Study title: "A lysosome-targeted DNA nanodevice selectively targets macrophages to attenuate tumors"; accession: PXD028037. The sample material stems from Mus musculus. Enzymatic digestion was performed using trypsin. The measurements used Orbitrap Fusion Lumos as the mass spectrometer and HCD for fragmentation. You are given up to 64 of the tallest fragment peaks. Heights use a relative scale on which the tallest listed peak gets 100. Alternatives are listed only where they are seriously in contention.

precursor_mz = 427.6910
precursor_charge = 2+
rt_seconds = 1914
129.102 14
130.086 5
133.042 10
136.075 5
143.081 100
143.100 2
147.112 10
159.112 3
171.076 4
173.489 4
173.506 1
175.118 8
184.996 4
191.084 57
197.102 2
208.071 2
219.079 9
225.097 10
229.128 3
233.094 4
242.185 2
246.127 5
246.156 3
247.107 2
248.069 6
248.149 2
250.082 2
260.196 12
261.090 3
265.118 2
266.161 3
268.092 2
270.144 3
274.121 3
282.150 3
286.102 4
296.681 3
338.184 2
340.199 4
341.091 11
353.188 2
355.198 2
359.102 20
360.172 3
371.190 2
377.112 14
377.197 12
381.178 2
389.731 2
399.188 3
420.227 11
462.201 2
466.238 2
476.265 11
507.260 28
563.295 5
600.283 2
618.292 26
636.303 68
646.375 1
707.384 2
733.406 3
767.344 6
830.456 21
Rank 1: SMESC(cam)LK [confident]
Mods: carbamidomethylation on C5
Chemical formula: C33H59N9O13S2
Calculated monoisotopic mass: 853.3674 Da
Error: +0.1 ppm
Explained intensity: 54%
Bond coverage: 6 of 6
Neutral mass: 853.367 Da
Peak labels: 636.303 = y5, 191.084 = a2, 507.260 = y4, 618.292 = y5-H2O, 359.102 = internal-ESC(cam)-H2O, 129.102 = y1-H2O, 377.112 = internal-ESC(cam), 260.196 = y2, 420.227 = y3, 147.112 = y1, 133.042 = imm C(cam), 219.079 = b2, 767.344 = y6, 248.069 = internal-SC(cam), 130.086 = y1-NH3, 246.127 = internal-C(cam)L-CO, 233.094 = internal-ME-CO, 261.090 = internal-ME, 274.121 = internal-C(cam)L, 242.185 = y2-H2O
Probably mixed in: VSHKPSGLVMAR/3 at m/z 427.91, with 175.118 = y1, 246.156 = y2, 377.197 = y3, 476.265 = y4, 733.406 = y7, 830.456 = y8